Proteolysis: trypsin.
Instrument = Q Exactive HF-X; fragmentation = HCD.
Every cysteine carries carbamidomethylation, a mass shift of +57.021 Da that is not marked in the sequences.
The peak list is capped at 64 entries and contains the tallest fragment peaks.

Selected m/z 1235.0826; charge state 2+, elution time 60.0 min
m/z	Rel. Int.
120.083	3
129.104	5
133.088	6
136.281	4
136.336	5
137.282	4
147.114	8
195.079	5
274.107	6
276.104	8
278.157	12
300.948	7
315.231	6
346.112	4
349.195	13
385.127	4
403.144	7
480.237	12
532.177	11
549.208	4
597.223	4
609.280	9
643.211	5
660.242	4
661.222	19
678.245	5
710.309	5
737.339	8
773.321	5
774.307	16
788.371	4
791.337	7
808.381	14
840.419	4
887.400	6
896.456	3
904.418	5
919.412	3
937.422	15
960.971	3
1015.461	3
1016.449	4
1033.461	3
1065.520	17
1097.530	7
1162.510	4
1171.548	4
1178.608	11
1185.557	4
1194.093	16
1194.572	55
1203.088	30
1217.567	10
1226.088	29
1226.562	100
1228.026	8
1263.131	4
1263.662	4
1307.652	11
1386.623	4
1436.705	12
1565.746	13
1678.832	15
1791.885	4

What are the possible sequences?
QM(ox)SGEEILEEEIKEAQEMAMK [0.99]

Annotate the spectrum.
y1-H2O = 129.10; y1 = 147.11; internal SGE = 274.11; b2 = 276.10; y2 = 278.16; b3-NH3 = 346.11; y3 = 349.20; y4 = 480.24; b5-NH3 = 532.18; b5 = 549.21; y5 = 609.28; b6-H2O = 660.24; b6-NH3 = 661.22; b6 = 678.25; y6 = 737.34; b7-H2O = 773.32; b7-NH3 = 774.31; b7 = 791.34; y7 = 808.38; b8-CH4SO = 840.42; b8-NH3 = 887.40; y15++ = 896.46; b8 = 904.42; y8-H2O = 919.41; y8 = 937.42; y16++ = 960.97; b9-H2O = 1015.46; b9-NH3 = 1016.45; b9 = 1033.46; y9 = 1065.52; y19++ = 1097.53; b10 = 1162.51; y10 = 1178.61; precursor-H2O++ = 1226.09; precursor-NH3++ = 1226.56; y11 = 1307.65; b12-H2O = 1386.62; y12 = 1436.71; y13 = 1565.75; y14 = 1678.83

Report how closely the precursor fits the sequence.
The calculated value is m/z 1235.0633, and the resulting error is +15.6 ppm.

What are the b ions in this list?
b2, b5, b6, b7, b8, b9 and b10.

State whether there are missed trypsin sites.
1, namely after K13.

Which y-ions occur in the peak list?
y1, y2, y3, y4, y5, y6, y7, y8, y9, y10, y11, y12, y13, y14, y15, y16 and y19.